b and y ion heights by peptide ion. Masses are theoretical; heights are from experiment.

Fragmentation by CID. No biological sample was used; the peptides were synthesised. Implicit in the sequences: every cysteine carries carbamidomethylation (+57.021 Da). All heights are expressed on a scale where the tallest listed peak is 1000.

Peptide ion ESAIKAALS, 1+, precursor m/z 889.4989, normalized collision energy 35
- 784.456 [1000] = b8+
- 760.456 [30] = y8+
- 673.424 [10] = y7+
- 671.372 [300] = b7+
- 602.387 [20] = y6+
- 600.335 [120] = b6+
- 529.298 [30] = b5+
- 489.303 [50] = y5+
- 401.203 [50] = b4+
- 288.119 [10] = b3+

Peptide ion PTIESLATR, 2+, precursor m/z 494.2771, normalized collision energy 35
- 890.494 [305] = y8+
- 813.435 [37] = b8+
- 789.446 [1000] = y7+
- 712.388 [49] = b7+
- 676.362 [805] = y6+
- 641.350 [183] = b6+
- 547.320 [585] = y5+
- 528.266 [49] = b5+
- 460.288 [171] = y4+
- 445.751 [49] = y8++
- 441.234 [207] = b4+
- 395.227 [49] = y7++
- 347.204 [183] = y3+
- 312.192 [73] = b3+
- 276.167 [73] = y2+
- 199.108 [183] = b2+
- 175.119 [85] = y1+

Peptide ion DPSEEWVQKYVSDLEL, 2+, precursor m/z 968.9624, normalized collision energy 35
- 1676.780 [40] = b14+
- 1563.696 [50] = b13+
- 1508.763 [10] = y12+
- 1448.669 [90] = b12+
- 1379.721 [20] = y11+
- 1361.637 [300] = b11+
- 1262.569 [80] = b10+
- 1193.641 [40] = y10+
- 1099.505 [60] = b9+
- 1094.573 [40] = y9+
- 971.411 [10] = b8+
- 911.449 [50] = y15++
- 903.415 [1000] = b15++
- 862.923 [30] = y14++
- 843.352 [150] = b7+
- 838.419 [270] = y7+
- 819.406 [30] = y13++
- 782.352 [270] = b13++
- 754.885 [20] = y12++
- 744.284 [70] = b6+
- 724.838 [30] = b12++
- 681.322 [80] = b11++
- 675.356 [30] = y6+
- 631.788 [20] = b10++
- 576.288 [70] = y5+
- 558.204 [50] = b5+
- 489.255 [10] = y4+
- 429.162 [20] = b4+
- 374.229 [10] = y3+

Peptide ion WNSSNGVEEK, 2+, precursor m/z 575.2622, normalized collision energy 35
- 1003.412 [40] = b9+
- 963.438 [110] = y9+
- 874.369 [30] = b8+
- 849.395 [1000] = y8+
- 762.363 [170] = y7+
- 745.326 [50] = b7+
- 675.331 [80] = y6+
- 646.258 [10] = b6+
- 589.237 [20] = b5+
- 561.288 [150] = y5+
- 504.266 [30] = y4+
- 482.223 [20] = y9++
- 475.194 [30] = b4+
- 425.201 [10] = y8++
- 405.198 [130] = y3+
- 388.162 [60] = b3+
- 301.130 [290] = b2+
- 276.155 [100] = y2+

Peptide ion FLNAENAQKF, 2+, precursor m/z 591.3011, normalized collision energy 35
- 1034.526 [40] = y9+
- 1016.516 [150] = b9+
- 921.442 [1000] = y8+
- 888.421 [470] = b8+
- 807.400 [290] = y7+
- 760.362 [90] = b7+
- 736.362 [270] = y6+
- 689.325 [80] = b6+
- 607.320 [190] = y5+
- 575.282 [160] = b5+
- 517.767 [90] = y9++
- 508.762 [470] = b9++
- 493.277 [110] = y4+
- 461.225 [100] = y8++
- 446.240 [130] = b4+
- 422.240 [90] = y3+
- 404.203 [40] = y7++
- 375.203 [180] = b3+
- 294.181 [360] = y2+
- 261.160 [270] = b2+

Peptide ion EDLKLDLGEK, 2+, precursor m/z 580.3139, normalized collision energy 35
- 1013.515 [62] = b9+
- 915.551 [62] = y8+
- 802.467 [188] = y7+
- 714.367 [312] = b6+
- 674.372 [531] = y6+
- 561.288 [188] = y5+
- 515.793 [156] = y9++
- 458.279 [1000] = y8++
- 446.261 [625] = y4+
- 401.737 [62] = y7++
- 333.177 [62] = y3+
- 245.077 [31] = b2+

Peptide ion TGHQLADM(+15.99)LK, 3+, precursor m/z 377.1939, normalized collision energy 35
- 706.380 [30] = y6+
- 608.315 [10] = b6+
- 593.296 [600] = y5+
- 537.278 [80] = b5+
- 522.259 [1000] = y4+
- 514.763 [910] = y9++
- 492.234 [20] = b9++
- 486.253 [70] = y8++
- 435.692 [30] = b8++
- 424.194 [70] = b4+
- 417.723 [50] = y7++
- 407.232 [110] = y3+
- 362.175 [100] = b7++
- 353.694 [70] = y6++
- 304.661 [160] = b6++
- 297.152 [140] = y5++
- 296.135 [780] = b3+
- 269.143 [140] = b5++
- 261.633 [50] = y4++
- 260.197 [180] = y2+
- 212.601 [50] = b4++
- 204.120 [20] = y3++
- 159.076 [20] = b2+
- 147.113 [20] = y1+
- 130.602 [20] = y2++

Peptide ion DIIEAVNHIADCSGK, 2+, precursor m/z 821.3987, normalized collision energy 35
- 1495.685 [60] = b14+
- 1438.663 [40] = b13+
- 1413.679 [50] = y13+
- 1351.631 [90] = b12+
- 1300.595 [300] = y12+
- 1191.600 [1000] = b11+
- 1171.552 [370] = y11+
- 1100.515 [450] = y10+
- 1076.573 [390] = b10+
- 1005.536 [570] = b9+
- 1001.447 [950] = y9+
- 892.452 [380] = b8+
- 887.404 [550] = y8+
- 763.885 [380] = y14++
- 755.393 [130] = b7+
- 750.345 [430] = y7+
- 748.346 [50] = b14++
- 719.835 [10] = b13++
- 707.343 [870] = y13++
- 676.319 [10] = b12++
- 650.801 [210] = y12++
- 641.350 [240] = b6+
- 637.261 [640] = y6+
- 596.304 [70] = b11++
- 586.280 [360] = y11++
- 566.224 [270] = y5+
- 550.761 [90] = y10++
- 542.282 [340] = b5+
- 538.790 [20] = b10++
- 503.272 [20] = b9++
- 501.227 [70] = y9++
- 471.245 [160] = b4+
- 451.197 [640] = y4+
- 446.730 [20] = b8++
- 444.206 [50] = y8++
- 342.202 [110] = b3+
- 291.166 [70] = y3+

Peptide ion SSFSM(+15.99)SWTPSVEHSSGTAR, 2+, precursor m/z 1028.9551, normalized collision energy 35
- 1882.839 [20] = y17+
- 1811.754 [10] = b17+
- 1653.685 [30] = b15+
- 1566.653 [20] = b14+
- 1501.703 [90] = y14+
- 1479.621 [60] = b13+
- 1414.671 [70] = y13+
- 1342.562 [20] = b12+
- 1228.592 [350] = y12+
- 1213.519 [20] = b11+
- 1127.544 [1000] = y11+
- 985.439 [30] = y18++
- 943.459 [50] = y9+
- 941.923 [70] = y17++
- 930.366 [50] = b8+
- 868.389 [70] = y16++
- 844.391 [200] = y8+
- 829.319 [30] = b7+
- 827.346 [20] = b15++
- 824.873 [20] = y15++
- 783.830 [20] = b14++
- 751.355 [30] = y14++
- 715.348 [140] = y7+
- 578.289 [80] = y6+
- 556.207 [10] = b5+
- 491.257 [30] = y5+
- 404.225 [20] = y4+

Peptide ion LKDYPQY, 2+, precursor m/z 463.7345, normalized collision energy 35
- 813.378 [30] = y6+
- 745.388 [1000] = b6+
- 685.283 [80] = y5+
- 617.329 [60] = b5+
- 570.256 [20] = y4+
- 520.277 [410] = b4+
- 407.193 [560] = y3+
- 373.198 [330] = b6++
- 357.213 [20] = b3+
- 310.140 [40] = y2+
- 242.186 [90] = b2+
- 182.081 [550] = y1+